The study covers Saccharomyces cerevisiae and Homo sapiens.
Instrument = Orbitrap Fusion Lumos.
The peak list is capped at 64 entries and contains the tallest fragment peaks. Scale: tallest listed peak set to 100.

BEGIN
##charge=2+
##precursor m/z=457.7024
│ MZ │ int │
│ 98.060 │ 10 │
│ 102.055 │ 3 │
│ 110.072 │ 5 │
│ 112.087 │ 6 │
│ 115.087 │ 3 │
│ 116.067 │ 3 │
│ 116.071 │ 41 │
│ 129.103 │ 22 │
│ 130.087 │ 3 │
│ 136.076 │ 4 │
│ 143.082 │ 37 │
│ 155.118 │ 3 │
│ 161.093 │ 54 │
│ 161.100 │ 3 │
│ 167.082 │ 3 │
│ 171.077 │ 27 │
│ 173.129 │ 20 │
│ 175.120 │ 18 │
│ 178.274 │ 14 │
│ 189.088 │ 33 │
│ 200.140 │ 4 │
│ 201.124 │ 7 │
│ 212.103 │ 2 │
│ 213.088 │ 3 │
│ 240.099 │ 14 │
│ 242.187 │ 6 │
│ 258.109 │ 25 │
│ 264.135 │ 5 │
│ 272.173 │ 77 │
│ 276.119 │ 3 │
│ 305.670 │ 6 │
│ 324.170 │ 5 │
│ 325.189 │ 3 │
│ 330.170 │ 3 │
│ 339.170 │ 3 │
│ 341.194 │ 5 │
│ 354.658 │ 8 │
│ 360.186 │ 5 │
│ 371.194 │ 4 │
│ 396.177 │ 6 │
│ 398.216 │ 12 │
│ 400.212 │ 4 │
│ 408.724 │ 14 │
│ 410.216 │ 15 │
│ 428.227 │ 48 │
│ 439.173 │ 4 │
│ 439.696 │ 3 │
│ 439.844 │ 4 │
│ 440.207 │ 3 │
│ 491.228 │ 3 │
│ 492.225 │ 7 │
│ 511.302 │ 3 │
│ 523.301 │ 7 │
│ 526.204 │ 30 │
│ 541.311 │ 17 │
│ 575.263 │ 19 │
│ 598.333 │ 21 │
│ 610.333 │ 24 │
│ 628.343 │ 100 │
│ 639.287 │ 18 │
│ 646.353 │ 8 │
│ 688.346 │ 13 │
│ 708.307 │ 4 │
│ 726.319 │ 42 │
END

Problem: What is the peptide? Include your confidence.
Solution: STSLSS[+79.9663]PR
Match probability: 0.99
Other possibilities: none

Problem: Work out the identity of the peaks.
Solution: y1 (175.120); y2 (272.173); y3 (439.173); y4 (526.204); y5 (639.287); y6 (726.319); b2 (189.088); b3 (276.119); y3-H3PO4 (341.194); y4-H3PO4 (428.227); y5-H3PO4 (541.311); y6-H3PO4 (628.343); y6-H2O (708.307); y6-H2O++ (354.658); b2-H2O (171.077); b3-H2O (258.109); b4-H2O (371.194); a2 (161.093); internal SL-CO (173.129); internal SL (201.124); Imm-R-NH3 (112.087)

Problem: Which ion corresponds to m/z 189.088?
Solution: That peak, m/z 189.088, is b2: the first 2 residues (ST), charge 1+.